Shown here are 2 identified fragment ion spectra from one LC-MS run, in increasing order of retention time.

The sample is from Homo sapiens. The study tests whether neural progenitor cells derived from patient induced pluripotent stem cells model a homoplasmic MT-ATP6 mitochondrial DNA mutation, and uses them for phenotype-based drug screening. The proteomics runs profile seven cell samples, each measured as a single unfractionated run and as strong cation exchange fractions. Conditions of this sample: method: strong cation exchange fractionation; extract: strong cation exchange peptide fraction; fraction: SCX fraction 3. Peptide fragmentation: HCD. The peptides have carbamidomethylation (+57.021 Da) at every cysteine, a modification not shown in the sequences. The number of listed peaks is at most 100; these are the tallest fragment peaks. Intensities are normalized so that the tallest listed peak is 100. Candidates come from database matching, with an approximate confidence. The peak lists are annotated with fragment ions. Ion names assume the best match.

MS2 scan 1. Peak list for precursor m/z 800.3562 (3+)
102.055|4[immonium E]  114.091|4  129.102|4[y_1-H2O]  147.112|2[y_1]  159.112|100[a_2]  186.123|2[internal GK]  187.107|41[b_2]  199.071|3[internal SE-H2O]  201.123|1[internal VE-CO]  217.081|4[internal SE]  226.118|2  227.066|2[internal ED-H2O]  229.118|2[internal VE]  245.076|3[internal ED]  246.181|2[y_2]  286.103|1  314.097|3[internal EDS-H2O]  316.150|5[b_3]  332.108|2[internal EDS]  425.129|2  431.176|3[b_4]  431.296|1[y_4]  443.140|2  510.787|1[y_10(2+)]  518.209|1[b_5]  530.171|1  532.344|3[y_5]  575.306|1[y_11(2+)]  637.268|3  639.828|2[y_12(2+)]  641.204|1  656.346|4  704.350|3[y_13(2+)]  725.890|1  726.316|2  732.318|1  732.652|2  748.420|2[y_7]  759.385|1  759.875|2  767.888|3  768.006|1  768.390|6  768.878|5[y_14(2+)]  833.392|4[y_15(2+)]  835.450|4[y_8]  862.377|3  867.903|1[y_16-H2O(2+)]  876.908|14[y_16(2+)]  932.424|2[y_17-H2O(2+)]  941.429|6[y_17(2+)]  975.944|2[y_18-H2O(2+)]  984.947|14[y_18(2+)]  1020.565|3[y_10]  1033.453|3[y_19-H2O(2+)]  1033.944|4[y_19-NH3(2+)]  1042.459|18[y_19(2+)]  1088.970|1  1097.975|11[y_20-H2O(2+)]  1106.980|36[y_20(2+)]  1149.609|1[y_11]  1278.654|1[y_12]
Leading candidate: SVEDSESEEEEEGKSSETGKVK, very high, 99%
Calculated monoisotopic mass: 2398.0507 Da
Precursor error: -1.6 ppm
Protein's organism: Homo sapiens
Neutral mass: 2398.047 Da

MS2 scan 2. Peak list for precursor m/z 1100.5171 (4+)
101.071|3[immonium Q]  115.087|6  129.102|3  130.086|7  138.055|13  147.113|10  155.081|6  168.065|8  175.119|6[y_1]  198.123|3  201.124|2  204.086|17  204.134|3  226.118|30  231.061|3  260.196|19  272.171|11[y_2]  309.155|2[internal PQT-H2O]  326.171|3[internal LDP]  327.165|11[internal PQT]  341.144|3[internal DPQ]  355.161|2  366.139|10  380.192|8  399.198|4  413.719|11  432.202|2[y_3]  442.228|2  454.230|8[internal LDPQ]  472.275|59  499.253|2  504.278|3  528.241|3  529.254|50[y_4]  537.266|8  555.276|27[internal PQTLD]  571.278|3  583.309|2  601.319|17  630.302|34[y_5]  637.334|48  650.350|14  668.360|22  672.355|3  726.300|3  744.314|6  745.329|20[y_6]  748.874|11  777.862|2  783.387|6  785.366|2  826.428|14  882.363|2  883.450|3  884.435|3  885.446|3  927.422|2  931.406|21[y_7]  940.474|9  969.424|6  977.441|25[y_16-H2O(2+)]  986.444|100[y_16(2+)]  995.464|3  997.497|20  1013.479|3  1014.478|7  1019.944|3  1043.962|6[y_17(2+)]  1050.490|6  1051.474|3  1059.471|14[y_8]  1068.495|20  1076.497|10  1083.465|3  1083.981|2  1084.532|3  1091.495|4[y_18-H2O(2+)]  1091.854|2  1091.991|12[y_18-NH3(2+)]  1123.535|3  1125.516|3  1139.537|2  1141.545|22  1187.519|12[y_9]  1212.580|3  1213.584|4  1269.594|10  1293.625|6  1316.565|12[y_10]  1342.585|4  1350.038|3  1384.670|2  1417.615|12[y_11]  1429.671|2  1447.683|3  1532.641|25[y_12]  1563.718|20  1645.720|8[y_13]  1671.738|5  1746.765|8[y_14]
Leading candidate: LWAVYATREDDRHLCLAKLDPQTLDTEQQWDTPCPR as its M+1 isotope, high, 90%
Calculated monoisotopic mass: 4397.0957 Da
Protein's organism: Homo sapiens
Neutral mass: 4398.039 Da (M+1 peak)